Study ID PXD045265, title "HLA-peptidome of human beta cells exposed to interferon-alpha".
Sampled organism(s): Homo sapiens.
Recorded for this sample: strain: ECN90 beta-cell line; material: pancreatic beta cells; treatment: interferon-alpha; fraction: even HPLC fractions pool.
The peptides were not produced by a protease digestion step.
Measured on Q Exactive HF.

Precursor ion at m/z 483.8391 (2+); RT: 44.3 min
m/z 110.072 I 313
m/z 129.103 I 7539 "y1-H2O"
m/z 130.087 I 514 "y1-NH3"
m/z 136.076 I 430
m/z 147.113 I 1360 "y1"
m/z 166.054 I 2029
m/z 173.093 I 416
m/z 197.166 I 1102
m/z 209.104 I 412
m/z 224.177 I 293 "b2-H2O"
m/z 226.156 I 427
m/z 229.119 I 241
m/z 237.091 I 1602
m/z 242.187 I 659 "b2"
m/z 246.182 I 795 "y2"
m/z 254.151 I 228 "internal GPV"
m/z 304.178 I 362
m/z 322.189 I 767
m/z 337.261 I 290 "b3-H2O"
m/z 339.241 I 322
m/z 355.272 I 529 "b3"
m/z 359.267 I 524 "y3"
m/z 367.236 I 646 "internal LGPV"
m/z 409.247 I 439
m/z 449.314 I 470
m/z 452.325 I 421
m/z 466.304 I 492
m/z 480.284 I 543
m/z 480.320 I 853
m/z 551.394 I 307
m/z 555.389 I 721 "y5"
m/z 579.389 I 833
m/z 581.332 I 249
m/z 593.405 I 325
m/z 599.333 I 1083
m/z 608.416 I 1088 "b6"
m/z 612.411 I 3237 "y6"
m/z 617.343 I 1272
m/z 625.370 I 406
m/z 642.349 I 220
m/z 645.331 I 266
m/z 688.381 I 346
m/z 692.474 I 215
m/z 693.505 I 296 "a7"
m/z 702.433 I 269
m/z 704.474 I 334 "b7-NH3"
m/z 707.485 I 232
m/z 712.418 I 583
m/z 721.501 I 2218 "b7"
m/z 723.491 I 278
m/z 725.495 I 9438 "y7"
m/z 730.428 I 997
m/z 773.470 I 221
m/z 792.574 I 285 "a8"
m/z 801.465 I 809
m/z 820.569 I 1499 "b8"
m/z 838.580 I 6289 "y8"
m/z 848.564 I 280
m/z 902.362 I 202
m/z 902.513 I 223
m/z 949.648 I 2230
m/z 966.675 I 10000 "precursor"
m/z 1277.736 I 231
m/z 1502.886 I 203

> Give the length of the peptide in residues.
Residue count: 9.

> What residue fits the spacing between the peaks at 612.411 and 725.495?
Here the gap is 113.084, a match for leucine or isoleucine (L/I) with its residue mass of 113.084.

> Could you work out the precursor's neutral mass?
The expression (m/z − 1.00728) × 2 evaluates to 965.664 Da.

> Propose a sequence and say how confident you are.
KLLGPVLVK, probability 99%

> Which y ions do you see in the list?
y1, y2, y3, y5, y6, y7 and y8.

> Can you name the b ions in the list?
b2, b3, b6, b7 and b8.

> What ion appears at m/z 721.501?
What appears at m/z 721.501 is b7, namely the first 7 residues (KLLGPVL), charge 1+.